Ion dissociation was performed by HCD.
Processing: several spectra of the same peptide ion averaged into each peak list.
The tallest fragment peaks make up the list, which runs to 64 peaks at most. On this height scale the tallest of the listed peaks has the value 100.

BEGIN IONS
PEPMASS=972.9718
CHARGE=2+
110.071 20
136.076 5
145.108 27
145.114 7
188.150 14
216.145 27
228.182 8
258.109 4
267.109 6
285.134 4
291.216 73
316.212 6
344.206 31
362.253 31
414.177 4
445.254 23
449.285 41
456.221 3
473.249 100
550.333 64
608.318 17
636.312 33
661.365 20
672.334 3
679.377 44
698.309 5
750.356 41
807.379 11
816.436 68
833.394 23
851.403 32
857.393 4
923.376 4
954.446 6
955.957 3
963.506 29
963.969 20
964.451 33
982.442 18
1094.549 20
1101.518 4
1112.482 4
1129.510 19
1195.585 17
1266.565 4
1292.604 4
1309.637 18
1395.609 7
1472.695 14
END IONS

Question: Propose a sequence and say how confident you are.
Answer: (+144.10)-AQEYNTMFHETSAK(+144.10)
Estimated probability: 0.99

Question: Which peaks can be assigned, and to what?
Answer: 291.22: y1, 362.25: y2, 449.29: y3, 550.33: y4, 679.38: y5, 816.44: y6, 963.51: y7, 1094.55: y8, 1195.59: y9, 1309.64: y10, 1472.70: y11, 216.15: b1, 344.21: b2, 473.25: b3, 636.31: b4, 750.36: b5, 851.40: b6, 982.44: b7, 1129.51: b8, 1266.57: b9, 1395.61: b10, 698.31: b10^2+, 661.37: y5-H2O, 1292.60: y10-NH3, 456.22: b3-NH3, 833.39: b6-H2O, 1112.48: b8-NH3, 188.15: a1, 316.21: a2, 445.25: a3, 608.32: a4, 954.45: a7, 1101.52: a8, 963.97: parent-H2O^2+, 964.45: parent-NH3^2+, 258.11: internal-QE, 267.11: internal-HE, 285.13: internal-FH, 414.18: internal-FHE, 110.07: Imm-H, 136.08: Imm-Y, 145.11: intact tag

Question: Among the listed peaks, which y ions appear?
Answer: y1, y2, y3, y4, y5, y6, y7, y8, y9, y10 and y11.

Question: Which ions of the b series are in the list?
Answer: b1, b2, b3, b4, b5, b6, b7, b8, b9 and b10.

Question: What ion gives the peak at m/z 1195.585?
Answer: The peak at m/z 1195.585 belongs to y9, i.e. the last 9 residues (TMFHETSAK), charge 1+.